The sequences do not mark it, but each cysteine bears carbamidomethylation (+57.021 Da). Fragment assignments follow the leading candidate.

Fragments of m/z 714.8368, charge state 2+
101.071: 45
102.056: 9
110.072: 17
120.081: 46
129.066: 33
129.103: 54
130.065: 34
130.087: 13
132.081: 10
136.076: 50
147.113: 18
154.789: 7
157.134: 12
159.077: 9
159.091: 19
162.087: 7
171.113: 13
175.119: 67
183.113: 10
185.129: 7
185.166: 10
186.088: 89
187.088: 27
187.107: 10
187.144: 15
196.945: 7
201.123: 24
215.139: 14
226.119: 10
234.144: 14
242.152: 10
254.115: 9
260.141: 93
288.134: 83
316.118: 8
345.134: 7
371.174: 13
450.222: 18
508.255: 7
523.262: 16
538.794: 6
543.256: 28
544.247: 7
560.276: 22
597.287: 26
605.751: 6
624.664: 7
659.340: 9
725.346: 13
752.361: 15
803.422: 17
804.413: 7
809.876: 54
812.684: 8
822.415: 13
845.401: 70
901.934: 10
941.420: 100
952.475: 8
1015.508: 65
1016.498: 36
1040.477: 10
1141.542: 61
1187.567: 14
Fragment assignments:
* 147.11 = y_1 +K
* 234.14 = y_2 +S
* 450.22 = y_4 +SE
* 597.29 = y_5 +F
* 725.35 = y_6 +Q
* 941.42 = y_8 +SE
* 1141.54 = y_10 +TV
* 288.13 = b_2 +TW
* 129.10 = y_1-H2O
* 130.09 = y_1-NH3
* 371.17 = b_3-H2O
* 260.14 = a_2
* 101.07 = immonium Q
* 102.06 = immonium E
* 120.08 = immonium F
* 159.09 = immonium W
Proposed peptides:
1. TWTVSEQFSESK 0.99
Modified residues: none | Formula: C63H93N15O23 | Calculated monoisotopic mass: 1427.6569 Da | Precursor mass error: +1.5 ppm | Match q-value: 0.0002 | Measured neutral mass: 1427.659 Da

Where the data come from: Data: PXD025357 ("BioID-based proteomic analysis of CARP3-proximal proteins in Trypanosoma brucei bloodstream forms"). In terms of species, the sample is from Trypanosoma brucei. The sample: material: cells; time: bloodstream form. The protein sample was treated with trypsin for digestion. Measured on Q Exactive. Peaks come from MaxQuant's processed lists, in which most multiply charged fragments are given as 1+.